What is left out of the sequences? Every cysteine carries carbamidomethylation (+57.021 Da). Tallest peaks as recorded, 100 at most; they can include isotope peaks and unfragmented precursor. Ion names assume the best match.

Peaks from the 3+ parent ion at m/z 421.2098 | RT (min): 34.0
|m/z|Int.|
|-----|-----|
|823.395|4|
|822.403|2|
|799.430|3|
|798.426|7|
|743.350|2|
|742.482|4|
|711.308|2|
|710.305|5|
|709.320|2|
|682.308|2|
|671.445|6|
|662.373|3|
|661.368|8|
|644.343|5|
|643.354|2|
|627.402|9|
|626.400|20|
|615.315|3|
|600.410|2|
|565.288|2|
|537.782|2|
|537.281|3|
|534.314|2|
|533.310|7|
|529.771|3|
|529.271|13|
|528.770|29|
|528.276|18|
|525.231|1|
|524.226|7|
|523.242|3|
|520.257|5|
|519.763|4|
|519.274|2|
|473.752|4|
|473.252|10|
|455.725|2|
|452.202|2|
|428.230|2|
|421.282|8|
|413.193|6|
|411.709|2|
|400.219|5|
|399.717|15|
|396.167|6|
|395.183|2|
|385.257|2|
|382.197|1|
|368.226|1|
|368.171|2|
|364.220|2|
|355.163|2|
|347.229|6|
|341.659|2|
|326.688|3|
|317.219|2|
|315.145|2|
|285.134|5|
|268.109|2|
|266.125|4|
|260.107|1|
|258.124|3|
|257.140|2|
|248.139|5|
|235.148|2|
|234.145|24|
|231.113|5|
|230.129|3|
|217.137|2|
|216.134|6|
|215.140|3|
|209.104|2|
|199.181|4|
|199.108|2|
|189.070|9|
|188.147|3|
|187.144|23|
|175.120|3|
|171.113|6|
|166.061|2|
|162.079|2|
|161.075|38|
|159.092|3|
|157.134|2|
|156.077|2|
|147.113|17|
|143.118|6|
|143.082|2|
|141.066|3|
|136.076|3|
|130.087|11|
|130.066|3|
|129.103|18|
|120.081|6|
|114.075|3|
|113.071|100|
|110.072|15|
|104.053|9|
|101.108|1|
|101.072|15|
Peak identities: 147.113 y1, 234.145 y2, 347.229 y3, 533.310 y4, 661.368 y5, 798.426 y6, 399.717 y6++, 473.252 y7++, 537.281 y8++, 189.070 b2, 129.103 y1-H2O, 130.087 y1-NH3, 216.134 y2-H2O, 643.354 y5-H2O, 644.343 y5-NH3, 528.276 y8-H2O++, 528.770 y8-NH3++, 161.075 a2, 257.140 internal FH-CO, 260.107 internal MQ, 266.125 internal HQ, 285.134 internal FH, 315.145 internal QW, 413.193 internal QFH, 428.230 internal QWL, 452.202 internal HQW, 565.288 internal HQWL, 101.072 imm Q, 101.108 imm K, 104.053 imm M, 110.072 imm H, 120.081 imm F, 159.092 imm W, 162.079 a2 13C, 217.137 y2-H2O 13C, 235.148 y2 13C, 400.219 y6++ 13C, 473.752 y7++ 13C, 529.271 y8-NH3++ 13C, 529.771 y8-NH3++ 13C2, 534.314 y4 13C, 537.782 y8++ 13C, 662.373 y5 13C, 799.430 y6 13C
Putative peptide: GMQFHQWLSK [0.99]
Formula: C58H84N16O14S
Calculated mass: 1260.6074 Da
Precursor error: +0.2 ppm
Matched intensity: 53%
Bonds covered: 8 of 9
Order taken from the database: G1-M2

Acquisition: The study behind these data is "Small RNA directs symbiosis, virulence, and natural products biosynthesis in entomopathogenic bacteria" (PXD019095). The sample originates from Photorhabdus laumondii. Peptides were produced with trypsin as the protease. Spectrometer: Q Exactive.